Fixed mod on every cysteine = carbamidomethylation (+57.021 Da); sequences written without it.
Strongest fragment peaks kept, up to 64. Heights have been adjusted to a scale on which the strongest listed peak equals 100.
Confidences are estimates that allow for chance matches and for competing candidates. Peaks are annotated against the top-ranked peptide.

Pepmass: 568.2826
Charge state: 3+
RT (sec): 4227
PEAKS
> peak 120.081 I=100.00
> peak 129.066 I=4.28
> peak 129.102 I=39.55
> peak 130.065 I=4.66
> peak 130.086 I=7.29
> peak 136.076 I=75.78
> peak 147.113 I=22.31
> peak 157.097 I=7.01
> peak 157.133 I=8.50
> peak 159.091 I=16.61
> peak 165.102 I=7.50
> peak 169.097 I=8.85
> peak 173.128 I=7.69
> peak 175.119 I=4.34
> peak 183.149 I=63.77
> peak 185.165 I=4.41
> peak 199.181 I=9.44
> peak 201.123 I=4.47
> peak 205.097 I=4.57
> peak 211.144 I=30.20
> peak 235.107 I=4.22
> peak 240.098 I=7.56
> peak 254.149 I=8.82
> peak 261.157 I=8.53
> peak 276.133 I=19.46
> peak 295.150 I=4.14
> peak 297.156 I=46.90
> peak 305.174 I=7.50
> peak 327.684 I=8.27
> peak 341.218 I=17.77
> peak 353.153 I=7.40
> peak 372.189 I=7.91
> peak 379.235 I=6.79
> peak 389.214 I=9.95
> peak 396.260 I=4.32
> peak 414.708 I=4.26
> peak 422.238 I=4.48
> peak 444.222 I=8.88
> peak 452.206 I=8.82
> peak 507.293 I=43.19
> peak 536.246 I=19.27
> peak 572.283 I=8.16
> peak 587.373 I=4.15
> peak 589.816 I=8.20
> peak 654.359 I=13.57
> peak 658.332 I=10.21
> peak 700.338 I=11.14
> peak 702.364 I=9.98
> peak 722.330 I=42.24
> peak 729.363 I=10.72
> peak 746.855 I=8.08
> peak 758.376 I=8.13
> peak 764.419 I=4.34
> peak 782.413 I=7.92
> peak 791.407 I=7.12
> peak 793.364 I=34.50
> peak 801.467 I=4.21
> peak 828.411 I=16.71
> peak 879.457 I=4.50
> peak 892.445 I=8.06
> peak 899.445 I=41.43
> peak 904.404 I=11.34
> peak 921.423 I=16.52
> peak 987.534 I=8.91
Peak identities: 147.113 y1 +K, 261.157 y2 +N, 389.214 y3 +Q, 536.246 y4 +M(ox), 722.330 y5 +W, 793.364 y6 +A, 921.423 y7 +Q, 746.855 y12^2, 211.144 b2 +PI, 379.235 b4 +PA, 507.293 b5 +Q, 654.359 b6 +F, 782.413 b7 +Q, 129.102 y1-H2O, 130.086 y1-NH3, 372.189 y3-NH3, 658.332 y5-CH4SO, 353.153 y5-NH3^2, 729.363 y6-CH4SO, 904.404 y7-NH3, 764.419 b7-H2O, 183.149 a2, 169.097 PA internal, 276.133 QF internal, 297.156 PAQ internal, 444.222 PAQF internal, 572.283 PAQFQ internal, 700.338 PAQFQQ internal, 120.081 imm F, 159.091 imm W
Potential peptides:
1. PIPAQFQQAWM(ox)QNK (firm)
Explained intensity: 65% | Bond coverage: 11 of 13 | Organism: Homo sapiens | Observed mass: 1701.826 Da | Order not shown by the fragments: P1-I2, P3-A4

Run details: Sample species: Homo sapiens. The sample: strain: U2OS; treatment: untreated; time: 0 h; extract: His10-SUMO-2 conjugate purification (denaturing). The protein sample was treated with trypsin for digestion. Fragmentation method: HCD.